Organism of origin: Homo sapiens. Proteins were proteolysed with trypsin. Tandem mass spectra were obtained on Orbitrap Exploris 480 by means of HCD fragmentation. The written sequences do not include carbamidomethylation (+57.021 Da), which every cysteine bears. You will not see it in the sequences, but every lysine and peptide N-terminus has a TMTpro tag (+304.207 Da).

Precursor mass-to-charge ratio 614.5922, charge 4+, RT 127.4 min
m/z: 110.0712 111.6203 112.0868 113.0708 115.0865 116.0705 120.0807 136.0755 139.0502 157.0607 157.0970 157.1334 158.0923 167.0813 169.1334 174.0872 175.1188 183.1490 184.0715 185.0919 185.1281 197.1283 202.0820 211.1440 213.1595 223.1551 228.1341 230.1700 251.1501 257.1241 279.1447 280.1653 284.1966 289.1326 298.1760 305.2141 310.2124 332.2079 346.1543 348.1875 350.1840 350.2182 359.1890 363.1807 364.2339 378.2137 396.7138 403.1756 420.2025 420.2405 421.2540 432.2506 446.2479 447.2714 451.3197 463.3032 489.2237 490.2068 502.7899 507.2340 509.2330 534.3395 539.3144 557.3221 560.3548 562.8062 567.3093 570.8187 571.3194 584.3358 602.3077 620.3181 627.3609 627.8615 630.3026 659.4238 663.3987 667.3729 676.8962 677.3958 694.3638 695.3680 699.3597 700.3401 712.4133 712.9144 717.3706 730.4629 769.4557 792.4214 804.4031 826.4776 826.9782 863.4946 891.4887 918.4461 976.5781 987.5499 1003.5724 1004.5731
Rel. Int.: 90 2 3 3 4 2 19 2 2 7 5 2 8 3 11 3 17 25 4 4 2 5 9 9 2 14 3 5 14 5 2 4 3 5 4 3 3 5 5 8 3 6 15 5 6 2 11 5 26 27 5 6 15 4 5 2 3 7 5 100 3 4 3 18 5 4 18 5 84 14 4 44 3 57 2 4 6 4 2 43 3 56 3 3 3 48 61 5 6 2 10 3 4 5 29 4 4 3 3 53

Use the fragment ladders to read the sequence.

Charge 4+ and m/z 614.5922 put the neutral mass of the precursor at 2454.340 Da.

Here is the y series, read from the C-terminus and starting from water plus a proton (19.018):
y1 175.1188: +156.1010 = R
y3 363.1807: +188.0619 = tentatively G + M, or S + T, order unknown
y4 420.2025: +57.0218 = G
y5 507.2340: +87.0315 = S
y6 620.3181: +113.0841 = L/I
y7 717.3706: +97.0525 = P
y8 804.4031: +87.0325 = S
y9 918.4461: +114.0430 = N
Mass difference, last y ion to MH+: 1536.90 = an unread stretch

Reading the b ions from the N-terminus, with a proton (1.007) as the start:
b1 420.2405: +419.2332 = D with the terminal +304.21
b2 567.3093: +147.0688 = F
b3 695.3680: +128.0587 = Q
b4 792.4214: +97.0534 = P
b5 891.4887: +99.0673 = V
b6 1004.5731: +113.0844 = L/I

From b 1004.5731, y 918.4461 and the neutral mass: 533.34 = tentatively K(+304.21) + T, order unknown

What the steps support is DFQPVL{533.34}NSPLSG{188.0619}R; they leave the rest open. Leu and Ile weigh the same, so both are written L.

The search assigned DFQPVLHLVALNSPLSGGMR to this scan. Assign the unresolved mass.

533.34 Da is HLVAL, whose residues add up to 533.333.
188.0619 Da is GM, whose residues add up to 188.062.
Peptide mass: 2454.338 Da (calculated).

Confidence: confident
Interpreted peaks:
507.23 y5
110.07 imm H
571.32 b7^2
717.37 y7
627.86 b8^2
695.37 b3
1004.57 b6
712.91 b10^2
620.32 y6
677.40 b9^2
891.49 b5
420.24 b1
420.20 y4
183.15 internal PL-CO
120.08 imm F
567.31 b2
175.12 y1
359.19 y7^2
251.15 internal LH
223.16 internal LH-CO
169.13 internal PV-CO
804.40 y8
202.08 internal NS
211.14 internal PL
158.09 y1-NH3
490.21 y5-NH3
769.46 b11^2
364.23 internal LHL
350.22 internal VLH
346.15 y3-NH3
157.10 internal SP-CO
289.13 y2-NH3
363.18 y3
863.49 a5
560.35 internal PVLHL
403.18 y4-NH3
197.13 internal PV
421.25 internal HLVA
602.31 y6-H2O
826.98 b12^2 iso1
447.27 internal PVLH
185.09 internal SP
659.42 internal PVLHLV
976.58 a6
667.37 a3
184.07 internal NS-H2O
298.18 internal SPL
562.81 b7-NH3^2
280.17 internal SPL-H2O
918.45 y9
305.21 whole tag
174.09 internal NS-CO
350.18 y7-H2O^2
826.48 b12^2
700.34 y7-NH3
310.21 internal PVL
167.08 internal SP-H2O
489.22 y5-H2O
699.36 y7-H2O
112.09 imm R-NH3
284.20 internal LVA
539.31 a2
987.55 b6-NH3
228.13 internal LN
792.42 b4
157.13 internal AL-CO
463.30 internal VLHL
185.13 internal AL
213.16 internal VL